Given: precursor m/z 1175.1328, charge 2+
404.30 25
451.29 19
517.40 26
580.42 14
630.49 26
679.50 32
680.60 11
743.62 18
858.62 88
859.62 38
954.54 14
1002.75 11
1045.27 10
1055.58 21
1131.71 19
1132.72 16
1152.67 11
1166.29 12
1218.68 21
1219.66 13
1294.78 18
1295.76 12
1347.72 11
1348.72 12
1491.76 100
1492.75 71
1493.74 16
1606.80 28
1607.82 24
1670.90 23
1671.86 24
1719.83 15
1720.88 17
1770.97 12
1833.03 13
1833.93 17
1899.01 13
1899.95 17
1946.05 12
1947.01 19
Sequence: [TMTpro]-VILLDGSEYTC[Carbamidomethyl]DVEK[TMTpro], probability 0.99
PTMs: a TMTpro tag on the N-terminus, carbamidomethylation on C11 and a TMTpro tag on K15; Cleavages seen: 12 of 14; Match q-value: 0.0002; Taxon: Homo sapiens
Peak identities: 1491.76 (y10), 858.62 (b5), 1492.75 (y10 iso1), 859.62 (b5 iso1), 679.50 (y3), 1606.80 (y11), 517.40 (b2), 630.49 (b3), 404.30 (b1), 1671.86 (b12 iso1), 1607.82 (y11 iso1), 1670.90 (b12), 1055.58 (y6), 1218.68 (y7), 451.29 (y1), 1131.71 (b8), 1294.78 (b9), 743.62 (b4), 1720.88 (y12 iso1), 1899.95 (b14 iso1), 1833.93 (y13 iso1), 1132.72 (b8 iso1), 1719.83 (y12), 954.54 (y5), 580.42 (y2), 1899.01 (b14), 1219.66 (y7 iso1), 1833.03 (y13), 1295.76 (b9 iso1), 1348.72 (y8 iso1), 1166.29 (precursor-H2O++), 1946.05 (y14), 1347.72 (y8), 1002.75 (b7), 680.60 (y3 iso1)

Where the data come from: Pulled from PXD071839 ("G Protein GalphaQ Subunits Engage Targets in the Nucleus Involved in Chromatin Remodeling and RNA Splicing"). The biological source of the sample is Homo sapiens. Conditions of this sample: strain: HEK293A; material: cells; extract: streptavidin pulldown of biotinylated proteins; multiplexed conditions: Galphaq(Q209L)-TurboID, Galphaq(wild type)-TurboID, TurboID-CaaX control. The protease here was trypsin. Peptides were fragmented with CID and the spectra were recorded on Orbitrap Fusion. MS2 resolution: low (0.5 m/z tolerance).